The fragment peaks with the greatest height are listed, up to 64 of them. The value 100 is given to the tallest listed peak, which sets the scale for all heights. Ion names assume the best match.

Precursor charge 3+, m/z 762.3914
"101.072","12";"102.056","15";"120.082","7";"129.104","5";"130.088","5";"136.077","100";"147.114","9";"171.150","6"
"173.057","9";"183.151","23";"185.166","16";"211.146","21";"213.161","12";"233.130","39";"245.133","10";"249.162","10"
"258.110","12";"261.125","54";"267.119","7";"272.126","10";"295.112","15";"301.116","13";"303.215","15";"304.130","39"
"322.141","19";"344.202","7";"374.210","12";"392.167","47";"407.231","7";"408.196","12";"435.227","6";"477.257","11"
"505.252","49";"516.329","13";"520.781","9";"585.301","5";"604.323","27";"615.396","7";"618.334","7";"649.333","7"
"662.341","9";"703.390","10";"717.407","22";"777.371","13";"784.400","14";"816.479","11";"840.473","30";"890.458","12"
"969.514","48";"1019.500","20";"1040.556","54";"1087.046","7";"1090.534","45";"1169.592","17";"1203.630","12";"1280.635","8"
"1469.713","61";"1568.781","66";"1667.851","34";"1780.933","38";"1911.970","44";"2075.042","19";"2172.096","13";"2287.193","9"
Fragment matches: y1 at 147.114, y2 at 303.215, y4 at 516.329, y5 at 615.396, y8 at 840.473, y9 at 969.514, y10 at 1040.556, y10^2+ at 520.781, y11 at 1169.592, y11^2+ at 585.301, y12^2+ at 649.333, y14 at 1469.713, y15 at 1568.781, y16 at 1667.851, y17 at 1780.933, y18 at 1911.970, y19 at 2075.042, y20 at 2172.096, b2 at 211.146, b3 at 374.210, b4 at 505.252, b5 at 618.334, b6 at 717.407, b7 at 816.479, y1-18 at 129.104, y1-17 at 130.088, y12-17 at 1280.635, a2 at 183.151, a4 at 477.257, internal GD at 173.057, internal LV-28 at 185.166, internal LV at 213.161, internal PY-28 at 233.130, internal ML at 245.133, internal QE at 258.110, internal PY at 261.125, internal YM-28 at 267.119, internal VGD at 272.126, internal YM at 295.112, internal GDQ at 301.116, internal MLV at 344.202, internal PYM at 392.167, internal YML at 408.196, internal PYMLV at 604.323, internal PYMLVV at 703.390, Q immonium at 101.072, E immonium at 102.056, Y immonium at 136.077
Interpretation: IPYMLVVGDQEAEN(-nh3)GAVNVRK
Assignment confidence: 70%

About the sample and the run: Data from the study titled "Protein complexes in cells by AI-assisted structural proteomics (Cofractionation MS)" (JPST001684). The sample is from Bacillus subtilis subsp. subtilis str. 168. The sample: strain: 168. Protease: trypsin. Tandem mass spectra were obtained on Q Exactive.